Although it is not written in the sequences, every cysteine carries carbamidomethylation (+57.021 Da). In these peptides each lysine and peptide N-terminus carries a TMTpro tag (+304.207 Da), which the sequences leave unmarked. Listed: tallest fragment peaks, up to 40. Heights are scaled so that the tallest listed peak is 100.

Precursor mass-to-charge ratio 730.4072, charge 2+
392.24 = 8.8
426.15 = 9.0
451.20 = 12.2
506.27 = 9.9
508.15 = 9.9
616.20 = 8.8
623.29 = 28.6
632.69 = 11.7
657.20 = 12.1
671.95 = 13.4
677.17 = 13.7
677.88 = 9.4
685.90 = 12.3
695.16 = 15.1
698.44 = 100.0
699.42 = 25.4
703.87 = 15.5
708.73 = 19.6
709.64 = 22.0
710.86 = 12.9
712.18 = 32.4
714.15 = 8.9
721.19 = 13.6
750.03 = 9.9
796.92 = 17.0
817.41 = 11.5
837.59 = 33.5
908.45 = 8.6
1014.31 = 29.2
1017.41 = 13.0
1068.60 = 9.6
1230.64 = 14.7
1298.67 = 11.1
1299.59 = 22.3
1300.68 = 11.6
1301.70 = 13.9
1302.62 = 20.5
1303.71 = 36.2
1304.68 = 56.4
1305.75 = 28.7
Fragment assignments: y1 (451.20) | y5 (837.59) | y7 (1068.60) | b1 (392.24) | b3 (623.29) | b6 (908.45) | prec-H2O^2+ (721.19)
Ranked matches: {"SACPSTTK": 0.45, "something else": 0.55}
Measured neutral mass: 1458.800 Da

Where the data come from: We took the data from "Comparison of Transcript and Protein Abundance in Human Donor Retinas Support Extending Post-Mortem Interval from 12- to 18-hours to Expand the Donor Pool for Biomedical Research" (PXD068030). Derived from Homo sapiens. Recorded for this sample: material: retina (macular punch inferior to fovea); mixed in multiplex: post-mortem interval 12 h and 18 h, 7 donors; fraction: high pH fraction 25% acetonitrile. Proteins were digested with trypsin. Run on Orbitrap Eclipse, fragmented with CID. Low-resolution MS/MS; allow 0.5 m/z on fragment masses.